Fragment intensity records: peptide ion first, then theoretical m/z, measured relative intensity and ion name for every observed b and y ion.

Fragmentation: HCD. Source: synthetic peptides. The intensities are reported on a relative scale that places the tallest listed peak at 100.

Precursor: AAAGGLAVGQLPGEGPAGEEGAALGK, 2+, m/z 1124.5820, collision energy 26
147.11 1 y(1)+
204.13 6 y(2)+
214.12 1 b(3)+
271.14 1 b(4)+
317.22 5 y(3)+
328.16 2 b(5)+
388.26 6 y(4)+
441.25 14 b(6)+
459.29 1 y(5)+
512.28 21 b(7)+
516.31 5 y(6)+
611.35 20 b(8)+
645.36 4 y(7)+
668.37 5 b(9)+
670.33 3 y(15)++
726.87 1 y(16)++
774.40 2 y(8)+
796.43 16 b(10)+
819.41 1 y(18)++
831.42 6 y(9)+
868.94 1 y(19)++
902.46 1 y(10)+
904.46 2 y(20)++
909.52 32 b(11)+
989.52 1 y(22)++
999.51 6 y(11)+
1006.57 1 b(12)+
1018.03 1 y(23)++
1053.54 1 y(24)++
1056.53 17 y(12)+
1063.59 1 b(13)+
1185.57 3 y(13)+
1192.63 3 b(14)+
1242.60 5 y(14)+
1249.65 1 b(15)+
1339.65 100 y(15)+
1417.74 1 b(17)+
1452.73 15 y(16)+
1474.76 1 b(18)+
1580.79 3 y(17)+
1603.81 1 b(19)+
1637.81 26 y(18)+
1732.85 1 b(20)+
1736.88 7 y(19)+
1807.92 4 y(20)+
1860.91 1 b(22)+
1931.95 1 b(23)+

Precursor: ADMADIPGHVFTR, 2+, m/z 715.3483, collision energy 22
318.11 10 b(3)+
389.15 7 b(4)+
407.22 5 y(7)++
463.76 5 y(8)++
504.18 35 b(5)+
521.28 5 y(9)++
617.26 30 b(6)+
622.32 22 y(11)++
813.44 100 y(7)+
926.52 12 y(8)+
1041.55 10 y(9)+

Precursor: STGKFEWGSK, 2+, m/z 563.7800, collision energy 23
147.11 14 y(1)+
189.09 28 b(2)+
234.14 11 y(2)+
291.17 16 y(3)+
374.20 11 b(4)+
441.23 13 y(7)++
469.74 100 y(8)++
477.25 43 y(4)+
520.26 38 y(9)++
521.27 9 b(5)+
606.29 21 y(5)+
650.31 29 b(6)+
753.36 78 y(6)+
836.39 9 b(7)+
881.45 7 y(7)+
893.42 8 b(8)+
938.47 56 y(8)+
980.45 14 b(9)+

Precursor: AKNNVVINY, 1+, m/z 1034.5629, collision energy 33
200.14 28 b(2)+
296.12 8 y(2)+
314.18 17 b(3)+
409.21 5 y(3)+
428.23 29 b(4)+
527.29 100 b(5)+
626.36 99 b(6)+
739.45 73 b(7)+
853.49 14 b(8)+

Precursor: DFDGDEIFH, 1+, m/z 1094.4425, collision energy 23
156.08 19 y(1)+
303.15 100 y(2)+
416.23 28 y(3)+
545.27 20 y(4)+
550.18 9 b(5)+
679.22 48 b(6)+
717.32 62 y(6)+
792.30 85 b(7)+
832.35 18 y(7)+
939.37 86 b(8)+
979.42 47 y(8)+

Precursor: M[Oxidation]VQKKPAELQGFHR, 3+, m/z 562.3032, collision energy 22
175.12 71 y(1)+
247.11 41 b(2)+
379.21 31 y(6)++
464.75 31 b(8)++
516.27 95 y(4)+
521.29 75 b(9)++
527.78 48 y(9)++
585.32 100 b(10)++
591.82 21 y(10)++
644.33 95 y(5)+
655.87 30 y(11)++
719.90 89 y(12)++
755.90 69 b(13)++
757.41 31 y(6)+
886.45 39 y(7)+

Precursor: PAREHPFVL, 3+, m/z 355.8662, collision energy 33
132.10 26 y(1)+
169.10 1 b(2)+
231.17 1 y(2)+
296.15 30 b(5)++
325.20 3 b(3)+
344.68 40 b(6)++
418.21 6 b(7)++
454.24 8 b(4)+
591.30 100 b(5)+
835.42 2 b(7)+